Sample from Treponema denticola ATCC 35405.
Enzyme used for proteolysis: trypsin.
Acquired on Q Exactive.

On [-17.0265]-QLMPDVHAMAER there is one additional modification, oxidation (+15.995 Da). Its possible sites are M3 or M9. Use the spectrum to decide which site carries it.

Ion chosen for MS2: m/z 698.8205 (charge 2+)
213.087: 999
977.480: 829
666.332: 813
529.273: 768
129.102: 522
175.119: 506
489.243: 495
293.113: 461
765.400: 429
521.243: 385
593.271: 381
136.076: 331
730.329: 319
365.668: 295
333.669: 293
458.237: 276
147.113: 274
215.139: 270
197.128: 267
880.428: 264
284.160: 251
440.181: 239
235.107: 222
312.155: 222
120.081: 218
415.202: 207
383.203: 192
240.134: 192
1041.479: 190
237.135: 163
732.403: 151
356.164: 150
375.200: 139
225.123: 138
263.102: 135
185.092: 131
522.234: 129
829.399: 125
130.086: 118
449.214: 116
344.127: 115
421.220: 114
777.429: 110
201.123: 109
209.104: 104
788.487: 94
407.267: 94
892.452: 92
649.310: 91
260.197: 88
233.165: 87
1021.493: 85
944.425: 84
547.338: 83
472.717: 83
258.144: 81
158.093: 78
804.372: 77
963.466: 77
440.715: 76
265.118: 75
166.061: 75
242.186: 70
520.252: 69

Judged by y9++ at 521.243, y5 at 593.271 and y6 at 730.329, the fit is to M9 and not to M3. site: M9 | peptide: [-17.0265]-QLMPDVHAM[+15.9949]AER.

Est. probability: 99%
Annotation:
mz,ion
977.480,y9-CH4SO
666.332,y6-CH4SO
529.273,y5-CH4SO
175.119,y1
489.243,y9-CH4SO++
765.400,y7-CH4SO
521.243,y9++
593.271,y5
730.329,y6
365.668,y6++
333.669,y6-CH4SO++
458.237,y4-CH4SO
197.128,a2
880.428,y8-CH4SO
312.155,int. PDV
415.202,y7++
383.203,y7-CH4SO++
1041.479,y9
356.164,b3
375.200,y3
225.123,b2
522.234,y4
829.399,y7
449.214,int. PDVH
344.127,int. MPD
944.425,y8
472.717,y8++
158.093,y1-NH3
804.372,b7
440.715,y8-CH4SO++
520.252,int. PDVHA